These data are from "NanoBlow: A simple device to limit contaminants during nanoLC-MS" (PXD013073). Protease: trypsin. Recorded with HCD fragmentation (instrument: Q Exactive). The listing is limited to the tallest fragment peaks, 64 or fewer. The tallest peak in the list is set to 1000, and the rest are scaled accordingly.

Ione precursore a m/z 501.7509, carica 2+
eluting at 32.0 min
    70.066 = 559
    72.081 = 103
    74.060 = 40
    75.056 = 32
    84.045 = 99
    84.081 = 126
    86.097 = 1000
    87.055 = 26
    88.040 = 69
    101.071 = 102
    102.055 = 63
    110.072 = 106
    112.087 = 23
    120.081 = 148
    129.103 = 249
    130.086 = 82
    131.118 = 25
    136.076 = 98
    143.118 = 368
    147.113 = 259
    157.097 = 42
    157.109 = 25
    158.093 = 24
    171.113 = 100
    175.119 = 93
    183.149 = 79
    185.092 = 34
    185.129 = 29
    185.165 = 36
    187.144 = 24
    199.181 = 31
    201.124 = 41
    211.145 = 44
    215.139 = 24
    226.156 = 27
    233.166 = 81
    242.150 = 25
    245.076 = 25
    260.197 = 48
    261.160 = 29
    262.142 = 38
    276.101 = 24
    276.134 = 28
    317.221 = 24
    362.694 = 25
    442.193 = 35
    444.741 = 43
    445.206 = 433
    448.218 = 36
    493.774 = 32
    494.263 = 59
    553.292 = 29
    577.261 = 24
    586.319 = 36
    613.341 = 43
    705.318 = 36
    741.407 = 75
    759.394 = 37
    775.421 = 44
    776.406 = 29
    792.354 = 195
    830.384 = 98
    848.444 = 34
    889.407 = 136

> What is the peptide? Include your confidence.
LPSQEWDK, near certain

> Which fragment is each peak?
mz,ion
70.066,P immonium
84.045,E-H2O immonium
84.081,K-NH3 immonium
86.097,L/I immonium
88.040,D immonium
101.071,Q immonium
102.055,E immonium
129.103,y1-H2O+
130.086,y1-NH3+
147.113,y1+
157.097,int. PS-CO
183.149,a2+
185.092,int. PS
211.145,b2+
262.142,y2+
442.193,int. PSQE
445.206,y7++
448.218,y3+
577.261,y4+
705.318,y5+
792.354,y6+
889.407,y7+

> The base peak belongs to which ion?
m/z 86.097 is L/I immonium: the immonium ion of leucine or isoleucine.

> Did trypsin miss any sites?
The peptide contains none.